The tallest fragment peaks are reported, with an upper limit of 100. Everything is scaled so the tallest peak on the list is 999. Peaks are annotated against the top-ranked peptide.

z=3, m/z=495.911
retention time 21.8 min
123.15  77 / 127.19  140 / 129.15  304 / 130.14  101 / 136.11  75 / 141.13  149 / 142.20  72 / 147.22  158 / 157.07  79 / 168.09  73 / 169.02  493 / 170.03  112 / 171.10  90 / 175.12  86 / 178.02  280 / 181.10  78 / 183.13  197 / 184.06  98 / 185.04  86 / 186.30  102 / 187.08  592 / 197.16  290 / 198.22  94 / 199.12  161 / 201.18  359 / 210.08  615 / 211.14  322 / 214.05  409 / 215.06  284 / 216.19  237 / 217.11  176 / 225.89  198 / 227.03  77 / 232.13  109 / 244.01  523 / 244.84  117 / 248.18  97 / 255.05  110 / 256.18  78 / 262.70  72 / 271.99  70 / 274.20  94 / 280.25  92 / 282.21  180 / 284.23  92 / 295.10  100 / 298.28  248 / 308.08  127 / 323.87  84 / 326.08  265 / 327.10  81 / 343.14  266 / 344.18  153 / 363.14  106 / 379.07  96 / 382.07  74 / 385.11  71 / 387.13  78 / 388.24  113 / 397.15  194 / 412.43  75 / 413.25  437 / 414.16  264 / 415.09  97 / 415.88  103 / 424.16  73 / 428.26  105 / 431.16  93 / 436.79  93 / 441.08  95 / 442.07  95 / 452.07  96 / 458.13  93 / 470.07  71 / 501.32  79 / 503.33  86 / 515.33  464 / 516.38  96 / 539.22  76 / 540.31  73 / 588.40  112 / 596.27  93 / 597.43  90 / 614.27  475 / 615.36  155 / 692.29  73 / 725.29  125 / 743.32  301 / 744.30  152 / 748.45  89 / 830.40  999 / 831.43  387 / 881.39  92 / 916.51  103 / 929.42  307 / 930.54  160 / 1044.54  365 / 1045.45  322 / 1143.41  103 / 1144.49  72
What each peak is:
y1 +K	147.22
y3 +H(+57.02)S	428.26
y4 +S	515.33
y5 +V	614.27
y7 +SE	830.40
y7^2	415.88
y8 +V	929.42
y9 +D	1044.54
y10^3 +V	382.07
b2 +VN	214.05
b3 +E	343.14
b8^2	436.79
y1-H2O	129.15
y5-H2O	596.27
b3-NH3	326.08
b4-H2O	424.16
b5-H2O	539.22
b7-H2O^2 or y6-H2O^2	363.14
b7-H2O or y6-H2O	725.29
y6 or b7	743.32
y4 13C	516.38
y5 13C	615.36
y7 13C	831.43
y8 13C	930.54
Leading candidate: VNEVDVSEVSH(+57.02)SK
Confidence: moderate
Alternative assignments: none

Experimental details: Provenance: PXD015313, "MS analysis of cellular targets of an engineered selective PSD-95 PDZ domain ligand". The sample was taken from Rattus norvegicus. Recorded for this sample: strain: Sprague-Dawley; material: brain lysate pull-down; extract: streptavidin pull-down, in-gel tryptic digest. Cleavage enzyme: trypsin. The peptide ions were fragmented by HCD; the mass spectrometer was Orbitrap Fusion Lumos. Expect fragment mass errors of up to 0.5 m/z.